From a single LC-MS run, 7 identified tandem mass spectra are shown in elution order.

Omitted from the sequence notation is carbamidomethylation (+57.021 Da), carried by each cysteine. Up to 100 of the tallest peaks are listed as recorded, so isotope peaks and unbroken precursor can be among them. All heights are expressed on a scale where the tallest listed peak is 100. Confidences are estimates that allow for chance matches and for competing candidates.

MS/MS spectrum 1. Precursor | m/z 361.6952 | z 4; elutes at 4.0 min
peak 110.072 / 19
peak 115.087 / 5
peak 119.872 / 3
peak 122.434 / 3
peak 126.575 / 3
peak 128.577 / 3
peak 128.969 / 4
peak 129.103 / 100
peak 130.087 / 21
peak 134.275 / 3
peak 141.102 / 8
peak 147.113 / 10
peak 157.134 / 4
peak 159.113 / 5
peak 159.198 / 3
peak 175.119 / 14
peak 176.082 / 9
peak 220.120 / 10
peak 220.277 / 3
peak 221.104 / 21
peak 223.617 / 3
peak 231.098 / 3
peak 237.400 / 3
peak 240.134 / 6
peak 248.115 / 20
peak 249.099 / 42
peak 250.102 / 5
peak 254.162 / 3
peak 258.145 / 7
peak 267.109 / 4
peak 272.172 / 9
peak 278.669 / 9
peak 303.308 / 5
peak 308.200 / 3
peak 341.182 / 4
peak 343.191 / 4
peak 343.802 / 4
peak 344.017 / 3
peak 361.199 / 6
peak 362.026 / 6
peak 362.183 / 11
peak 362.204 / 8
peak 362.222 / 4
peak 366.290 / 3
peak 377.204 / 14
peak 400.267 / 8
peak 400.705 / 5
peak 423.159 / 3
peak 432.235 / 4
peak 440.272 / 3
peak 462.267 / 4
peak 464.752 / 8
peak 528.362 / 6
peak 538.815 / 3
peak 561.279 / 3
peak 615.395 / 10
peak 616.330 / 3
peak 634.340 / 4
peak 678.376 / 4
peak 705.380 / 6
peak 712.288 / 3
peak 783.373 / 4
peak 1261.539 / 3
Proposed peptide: EHTTSSSVSKKPR (confidence 0.99)
Theoretical neutral mass: 1442.7478 Da
Assignments:
  110.072 immonium H
  175.119 y1
  249.099 b2-H2O
  250.102 b2-H2O iso1
  254.162 y2-H2O
  267.109 b2
  272.172 y2
  308.200 y5 2+
  400.267 y3
  528.362 y4
  615.395 y5
  712.288 b7-H2O

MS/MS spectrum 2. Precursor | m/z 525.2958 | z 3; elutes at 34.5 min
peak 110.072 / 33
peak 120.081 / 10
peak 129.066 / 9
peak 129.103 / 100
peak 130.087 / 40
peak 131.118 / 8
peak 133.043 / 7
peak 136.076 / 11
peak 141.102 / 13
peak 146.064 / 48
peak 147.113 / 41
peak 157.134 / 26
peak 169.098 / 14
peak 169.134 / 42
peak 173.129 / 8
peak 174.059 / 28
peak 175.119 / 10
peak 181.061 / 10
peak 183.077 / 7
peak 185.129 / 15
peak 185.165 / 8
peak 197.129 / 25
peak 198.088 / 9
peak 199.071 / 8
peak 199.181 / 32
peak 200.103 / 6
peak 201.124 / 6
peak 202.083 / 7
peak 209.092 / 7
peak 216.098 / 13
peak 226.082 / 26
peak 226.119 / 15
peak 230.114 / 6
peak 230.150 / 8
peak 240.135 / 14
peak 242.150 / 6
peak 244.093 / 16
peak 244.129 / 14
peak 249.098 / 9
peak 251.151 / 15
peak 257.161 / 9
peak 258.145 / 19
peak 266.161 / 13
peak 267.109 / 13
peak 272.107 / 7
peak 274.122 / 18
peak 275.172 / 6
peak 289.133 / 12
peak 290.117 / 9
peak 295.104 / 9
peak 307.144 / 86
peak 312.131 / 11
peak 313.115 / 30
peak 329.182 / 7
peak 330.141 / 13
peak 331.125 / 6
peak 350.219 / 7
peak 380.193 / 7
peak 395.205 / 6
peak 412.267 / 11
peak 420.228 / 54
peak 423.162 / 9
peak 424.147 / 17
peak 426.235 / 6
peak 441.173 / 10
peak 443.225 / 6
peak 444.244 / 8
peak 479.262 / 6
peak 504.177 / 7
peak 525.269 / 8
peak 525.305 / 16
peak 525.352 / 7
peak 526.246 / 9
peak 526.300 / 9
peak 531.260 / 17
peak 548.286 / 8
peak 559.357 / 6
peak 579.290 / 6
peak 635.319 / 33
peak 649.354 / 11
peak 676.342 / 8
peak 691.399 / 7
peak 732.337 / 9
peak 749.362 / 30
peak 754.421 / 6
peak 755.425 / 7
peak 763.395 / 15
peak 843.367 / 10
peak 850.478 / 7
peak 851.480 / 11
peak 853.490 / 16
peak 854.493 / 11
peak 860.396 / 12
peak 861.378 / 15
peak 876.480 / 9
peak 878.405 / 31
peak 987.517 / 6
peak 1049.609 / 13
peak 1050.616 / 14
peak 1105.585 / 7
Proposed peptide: LAGDPAPVVNDIHKK (confidence 0.90)
Theoretical neutral mass: 1572.8624 Da
Assignments:
  110.072 immonium H
  129.103 y1-H2O
  130.087 y1-NH3
  147.113 y1
  157.134 a2
  185.129 b2
  242.150 b3
  412.267 y3
  754.421 y6
  853.490 y7
  854.493 y7 iso1
  1049.609 y9
  1050.616 y9 iso1

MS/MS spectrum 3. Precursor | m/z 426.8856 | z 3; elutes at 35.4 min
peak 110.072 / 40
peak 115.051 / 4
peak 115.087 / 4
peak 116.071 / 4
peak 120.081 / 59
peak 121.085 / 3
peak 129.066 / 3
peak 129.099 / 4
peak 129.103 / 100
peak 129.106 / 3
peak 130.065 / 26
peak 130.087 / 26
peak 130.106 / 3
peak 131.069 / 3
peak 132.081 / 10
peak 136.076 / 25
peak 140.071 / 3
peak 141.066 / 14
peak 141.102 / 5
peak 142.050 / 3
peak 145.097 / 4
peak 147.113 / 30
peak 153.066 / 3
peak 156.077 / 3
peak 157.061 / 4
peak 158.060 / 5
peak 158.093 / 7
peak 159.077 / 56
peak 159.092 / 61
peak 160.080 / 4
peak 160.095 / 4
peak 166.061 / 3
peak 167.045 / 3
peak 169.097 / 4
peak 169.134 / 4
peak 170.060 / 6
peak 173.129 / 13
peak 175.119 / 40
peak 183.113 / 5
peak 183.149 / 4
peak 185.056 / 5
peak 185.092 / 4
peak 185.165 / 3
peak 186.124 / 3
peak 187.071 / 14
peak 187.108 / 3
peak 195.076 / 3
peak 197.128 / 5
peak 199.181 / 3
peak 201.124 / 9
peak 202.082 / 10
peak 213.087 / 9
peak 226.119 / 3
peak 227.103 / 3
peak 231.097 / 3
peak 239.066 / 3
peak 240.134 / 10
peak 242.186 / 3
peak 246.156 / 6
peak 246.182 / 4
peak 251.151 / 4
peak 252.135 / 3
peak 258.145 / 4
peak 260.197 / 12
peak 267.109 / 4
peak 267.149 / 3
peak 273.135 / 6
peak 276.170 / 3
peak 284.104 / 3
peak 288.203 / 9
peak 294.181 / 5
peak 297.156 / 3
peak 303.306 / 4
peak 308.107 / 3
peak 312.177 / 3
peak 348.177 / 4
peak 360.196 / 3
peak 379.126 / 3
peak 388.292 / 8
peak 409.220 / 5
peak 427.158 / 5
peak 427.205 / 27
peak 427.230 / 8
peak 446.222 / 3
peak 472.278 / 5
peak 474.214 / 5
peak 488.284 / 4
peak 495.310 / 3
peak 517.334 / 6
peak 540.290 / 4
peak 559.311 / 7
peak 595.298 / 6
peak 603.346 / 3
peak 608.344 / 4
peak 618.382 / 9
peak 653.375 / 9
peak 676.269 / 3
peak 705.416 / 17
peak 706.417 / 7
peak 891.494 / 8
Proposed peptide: DASNWSTEKLK (confidence 0.99)
Theoretical neutral mass: 1277.6252 Da
Assignments:
  129.103 y1-H2O
  130.087 y1-NH3
  147.113 y1
  159.077 a2
  159.092 immonium W
  160.080 a2 iso1
  160.095 immonium W iso1
  187.071 b2
  242.186 y2-H2O
  260.197 y2
  388.292 y3
  446.222 internal-STEK
  472.278 internal-TEKL
  517.334 y4
  618.382 y5
  705.416 y6
  706.417 y6 iso1
  891.494 y7

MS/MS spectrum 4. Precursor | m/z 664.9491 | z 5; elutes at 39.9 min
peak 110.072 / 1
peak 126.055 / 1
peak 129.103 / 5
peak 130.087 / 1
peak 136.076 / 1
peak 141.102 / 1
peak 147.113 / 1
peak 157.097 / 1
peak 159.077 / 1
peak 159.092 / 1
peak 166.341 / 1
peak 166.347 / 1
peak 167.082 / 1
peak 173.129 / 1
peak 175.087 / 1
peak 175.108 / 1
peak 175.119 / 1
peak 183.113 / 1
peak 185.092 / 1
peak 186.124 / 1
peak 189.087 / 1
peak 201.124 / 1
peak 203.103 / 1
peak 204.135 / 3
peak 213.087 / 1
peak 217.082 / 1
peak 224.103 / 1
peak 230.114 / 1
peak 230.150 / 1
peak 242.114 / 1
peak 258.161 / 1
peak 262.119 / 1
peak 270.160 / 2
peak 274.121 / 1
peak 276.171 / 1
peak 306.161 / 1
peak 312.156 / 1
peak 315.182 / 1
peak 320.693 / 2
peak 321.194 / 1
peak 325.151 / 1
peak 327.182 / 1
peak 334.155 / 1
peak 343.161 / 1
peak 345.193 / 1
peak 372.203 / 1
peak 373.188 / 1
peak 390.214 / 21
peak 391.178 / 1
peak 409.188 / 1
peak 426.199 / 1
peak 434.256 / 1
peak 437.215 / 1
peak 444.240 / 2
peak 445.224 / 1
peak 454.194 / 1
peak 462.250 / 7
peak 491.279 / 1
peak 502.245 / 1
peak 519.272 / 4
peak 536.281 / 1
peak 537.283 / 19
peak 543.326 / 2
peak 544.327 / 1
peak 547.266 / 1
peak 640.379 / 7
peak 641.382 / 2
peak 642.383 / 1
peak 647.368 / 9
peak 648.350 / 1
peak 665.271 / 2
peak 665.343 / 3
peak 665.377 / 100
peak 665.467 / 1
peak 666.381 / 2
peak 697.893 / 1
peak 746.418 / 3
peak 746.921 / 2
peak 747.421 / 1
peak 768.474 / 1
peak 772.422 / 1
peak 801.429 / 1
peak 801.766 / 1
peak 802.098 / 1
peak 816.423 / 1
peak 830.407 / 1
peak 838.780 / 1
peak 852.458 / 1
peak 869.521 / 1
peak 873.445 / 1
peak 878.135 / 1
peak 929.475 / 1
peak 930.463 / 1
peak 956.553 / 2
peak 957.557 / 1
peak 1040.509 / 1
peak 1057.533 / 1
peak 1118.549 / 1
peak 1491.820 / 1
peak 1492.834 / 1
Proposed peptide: LSETGTTTQSAGLDHTTKPPGGQVSTKPPAVTR (confidence 0.90)
Theoretical neutral mass: 3319.7008 Da
Assignments:
  110.072 immonium H
  173.129 a2
  175.119 y1
  183.113 b2-H2O
  201.124 b2
  312.156 b3-H2O
  320.693 y6 2+
  321.194 y6 2+ iso1
  543.326 y5
  544.327 y5 iso1
  640.379 y6
  641.382 y6 iso1
  642.383 y6 iso2
  697.893 y14 2+
  746.418 y15 2+
  746.921 y15 2+ iso1
  747.421 y15 2+ iso2
  768.474 y7
  772.422 y23 3+
  801.429 y24 3+
  801.766 y24 3+ iso1
  802.098 y24 3+ iso2
  869.521 y8
  956.553 y9
  957.557 y9 iso1
  1491.820 y15
  1492.834 y15 iso1

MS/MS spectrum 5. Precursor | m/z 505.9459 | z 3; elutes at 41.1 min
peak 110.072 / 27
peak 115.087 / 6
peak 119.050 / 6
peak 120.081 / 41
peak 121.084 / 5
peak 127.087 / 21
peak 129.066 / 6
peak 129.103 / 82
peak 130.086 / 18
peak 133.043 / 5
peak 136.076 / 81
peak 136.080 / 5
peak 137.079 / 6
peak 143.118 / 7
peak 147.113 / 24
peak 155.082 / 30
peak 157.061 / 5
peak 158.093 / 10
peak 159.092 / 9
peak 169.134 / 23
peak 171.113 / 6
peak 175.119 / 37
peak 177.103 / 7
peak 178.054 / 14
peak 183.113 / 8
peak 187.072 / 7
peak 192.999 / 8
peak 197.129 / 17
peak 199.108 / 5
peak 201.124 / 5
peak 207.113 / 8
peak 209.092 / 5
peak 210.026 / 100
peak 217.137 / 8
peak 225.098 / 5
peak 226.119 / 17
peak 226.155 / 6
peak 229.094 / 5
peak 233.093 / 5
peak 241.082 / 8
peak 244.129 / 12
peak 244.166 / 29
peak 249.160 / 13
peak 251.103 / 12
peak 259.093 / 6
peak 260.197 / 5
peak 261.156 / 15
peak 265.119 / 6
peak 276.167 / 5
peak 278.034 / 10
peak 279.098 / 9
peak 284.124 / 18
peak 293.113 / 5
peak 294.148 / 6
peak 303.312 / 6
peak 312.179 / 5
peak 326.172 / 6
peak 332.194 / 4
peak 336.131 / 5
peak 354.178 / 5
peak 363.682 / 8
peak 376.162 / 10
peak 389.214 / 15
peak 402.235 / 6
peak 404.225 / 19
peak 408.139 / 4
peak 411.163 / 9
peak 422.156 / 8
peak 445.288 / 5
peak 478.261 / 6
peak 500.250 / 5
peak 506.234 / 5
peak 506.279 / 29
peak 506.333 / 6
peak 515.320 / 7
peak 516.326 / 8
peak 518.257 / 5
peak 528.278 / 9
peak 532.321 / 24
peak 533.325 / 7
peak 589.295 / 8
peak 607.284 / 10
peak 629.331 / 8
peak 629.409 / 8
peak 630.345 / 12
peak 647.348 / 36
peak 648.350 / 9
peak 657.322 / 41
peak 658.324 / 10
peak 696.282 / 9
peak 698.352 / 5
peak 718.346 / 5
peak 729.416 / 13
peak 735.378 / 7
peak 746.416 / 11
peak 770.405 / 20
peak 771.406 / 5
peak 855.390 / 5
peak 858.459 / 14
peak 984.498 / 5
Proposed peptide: ERLEELVDKQTR (confidence 0.98)
Theoretical neutral mass: 1514.8053 Da
Assignments:
  158.093 y1-NH3
  175.119 y1
  276.167 y2
  404.225 y3
  528.278 b4
  532.321 y4
  533.325 y4 iso1
  629.331 a5
  647.348 y5
  648.350 y5 iso1
  657.322 b5
  658.324 b5 iso1
  746.416 y6
  770.405 b6
  771.406 b6 iso1
  984.498 b8
Likely interfering peptide: GPEVDISAPK (2+, m/z 506.77): y1 147.113, b2 155.082, y2 244.166, b3 284.124, y4 402.235, y5 515.320, y6 630.345, y7 729.416, y8 858.459

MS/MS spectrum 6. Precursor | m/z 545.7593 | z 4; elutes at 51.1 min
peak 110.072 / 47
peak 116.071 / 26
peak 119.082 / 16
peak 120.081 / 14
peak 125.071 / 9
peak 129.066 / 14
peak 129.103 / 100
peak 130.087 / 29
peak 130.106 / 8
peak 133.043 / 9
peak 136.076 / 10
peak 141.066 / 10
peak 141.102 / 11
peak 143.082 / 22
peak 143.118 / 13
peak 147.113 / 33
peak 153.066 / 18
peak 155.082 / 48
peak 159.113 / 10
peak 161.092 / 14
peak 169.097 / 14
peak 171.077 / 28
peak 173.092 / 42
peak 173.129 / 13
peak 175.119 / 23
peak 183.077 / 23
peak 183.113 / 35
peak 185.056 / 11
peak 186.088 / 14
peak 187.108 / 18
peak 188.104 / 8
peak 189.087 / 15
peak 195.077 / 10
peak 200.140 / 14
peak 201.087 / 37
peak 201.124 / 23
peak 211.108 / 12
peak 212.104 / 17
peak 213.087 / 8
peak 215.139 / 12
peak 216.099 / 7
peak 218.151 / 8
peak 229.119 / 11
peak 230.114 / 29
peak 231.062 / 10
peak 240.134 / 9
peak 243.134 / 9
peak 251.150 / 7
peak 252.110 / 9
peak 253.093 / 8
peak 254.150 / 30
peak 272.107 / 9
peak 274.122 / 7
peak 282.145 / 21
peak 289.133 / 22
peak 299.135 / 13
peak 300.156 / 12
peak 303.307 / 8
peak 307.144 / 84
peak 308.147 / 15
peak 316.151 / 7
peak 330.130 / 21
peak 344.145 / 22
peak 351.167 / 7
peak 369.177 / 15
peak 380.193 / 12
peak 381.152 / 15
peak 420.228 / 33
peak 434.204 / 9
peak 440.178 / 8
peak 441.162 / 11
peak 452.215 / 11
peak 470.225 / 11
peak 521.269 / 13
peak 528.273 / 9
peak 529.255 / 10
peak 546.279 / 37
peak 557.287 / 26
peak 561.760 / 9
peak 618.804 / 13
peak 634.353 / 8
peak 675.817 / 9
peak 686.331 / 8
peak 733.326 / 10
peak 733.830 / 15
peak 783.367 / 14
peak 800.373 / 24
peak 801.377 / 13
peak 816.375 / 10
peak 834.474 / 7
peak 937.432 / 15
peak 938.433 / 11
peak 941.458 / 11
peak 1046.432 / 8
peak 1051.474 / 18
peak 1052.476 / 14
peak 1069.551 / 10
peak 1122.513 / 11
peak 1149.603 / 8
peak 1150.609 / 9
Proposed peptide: EAVSTQVDDLANHNEHLCK (confidence 0.99)
Theoretical neutral mass: 2178.9964 Da
Assignments:
  110.072 immonium H
  129.103 y1-H2O
  130.087 y1-NH3
  130.106 y1-H2O iso1
  133.043 immonium C(cam)
  147.113 y1
  173.092 a2
  183.077 b2-H2O
  201.087 b2
  282.145 b3-H2O
  289.133 y2-H2O
  300.156 b3
  307.144 y2
  308.147 y2 iso1
  330.130 internal-VDD
  344.145 internal-DDL
  351.167 y8 3+
  369.177 b4-H2O
  380.193 internal-EHL
  381.152 internal-HNE
  420.228 y3
  470.225 b5-H2O
  557.287 y4
  561.760 y9 2+
  675.817 y11 2+
  686.331 y5
  733.326 y12 2+
  733.830 y12 2+ iso1
  800.373 y6
  801.377 y6 iso1
  937.432 y7
  938.433 y7 iso1
  1051.474 y8
  1052.476 y8 iso1
  1122.513 y9

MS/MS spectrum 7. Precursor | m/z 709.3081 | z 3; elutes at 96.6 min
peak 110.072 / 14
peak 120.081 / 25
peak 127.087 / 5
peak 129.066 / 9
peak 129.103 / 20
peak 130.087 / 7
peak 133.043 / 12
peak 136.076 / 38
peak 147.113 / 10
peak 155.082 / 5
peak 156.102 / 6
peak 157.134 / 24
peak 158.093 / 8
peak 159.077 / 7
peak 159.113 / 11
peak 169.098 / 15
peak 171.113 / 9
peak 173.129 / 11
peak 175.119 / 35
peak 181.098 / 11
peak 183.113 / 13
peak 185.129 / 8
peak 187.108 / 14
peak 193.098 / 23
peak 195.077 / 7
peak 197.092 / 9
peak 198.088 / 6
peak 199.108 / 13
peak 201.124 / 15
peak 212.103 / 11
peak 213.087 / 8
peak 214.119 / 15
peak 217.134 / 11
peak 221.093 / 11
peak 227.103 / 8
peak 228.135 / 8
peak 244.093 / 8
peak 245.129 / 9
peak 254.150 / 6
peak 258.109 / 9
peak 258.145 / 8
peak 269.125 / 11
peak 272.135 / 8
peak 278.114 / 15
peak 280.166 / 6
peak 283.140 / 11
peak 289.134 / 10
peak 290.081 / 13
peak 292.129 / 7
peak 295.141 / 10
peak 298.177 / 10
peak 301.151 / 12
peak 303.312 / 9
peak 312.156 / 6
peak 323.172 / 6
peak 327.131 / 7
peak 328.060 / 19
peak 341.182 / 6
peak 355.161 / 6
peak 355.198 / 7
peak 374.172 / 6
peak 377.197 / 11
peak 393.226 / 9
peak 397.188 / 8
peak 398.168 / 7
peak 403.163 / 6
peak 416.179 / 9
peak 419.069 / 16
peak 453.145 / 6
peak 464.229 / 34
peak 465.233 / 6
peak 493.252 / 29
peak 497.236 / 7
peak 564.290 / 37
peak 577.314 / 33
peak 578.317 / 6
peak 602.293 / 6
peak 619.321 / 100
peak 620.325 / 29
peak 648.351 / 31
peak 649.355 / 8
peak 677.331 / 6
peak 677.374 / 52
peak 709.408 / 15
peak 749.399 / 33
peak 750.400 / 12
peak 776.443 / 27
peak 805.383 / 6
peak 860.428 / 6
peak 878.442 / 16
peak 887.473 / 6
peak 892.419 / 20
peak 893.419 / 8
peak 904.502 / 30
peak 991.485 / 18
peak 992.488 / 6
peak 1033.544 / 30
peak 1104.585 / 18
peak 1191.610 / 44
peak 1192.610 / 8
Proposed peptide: GYGFCEYQDQETALSAMR (confidence 0.99)
Theoretical neutral mass: 2124.8881 Da
Assignments:
  120.081 immonium F
  133.043 immonium C(cam)
  136.076 immonium Y
  158.093 y1-NH3
  175.119 y1
  193.098 a2
  221.093 b2
  278.114 b3
  289.134 y2-NH3
  377.197 y3
  453.145 internal-CEY
  464.229 y4
  465.233 y4 iso1
  577.314 y5
  578.317 y5 iso1
  648.351 y6
  649.355 y6 iso1
  749.399 y7
  750.400 y7 iso1
  860.428 y8-H2O
  878.442 y8

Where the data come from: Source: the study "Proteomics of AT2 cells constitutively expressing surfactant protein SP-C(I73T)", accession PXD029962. The sample under study is from Mus musculus. Proteomic comparison of isolated lung alveolar type 2 cells from postnatal day 21 mice. Mice carry the surfactant protein C I73T knock-in mutation, with or without AT2-specific Emc3 deletion, and are compared with controls. The aim is to see how Emc3 loss changes the proteome altered by the mutation. Experimental condition: strain: C57BL/6J; material: isolated lung alveolar type 2 cells; genotype: Sftpc I73T knock-in (I73T/CreERT). Proteolysis was carried out with trypsin. Precursors were fragmented using HCD; instrument: Q Exactive HF.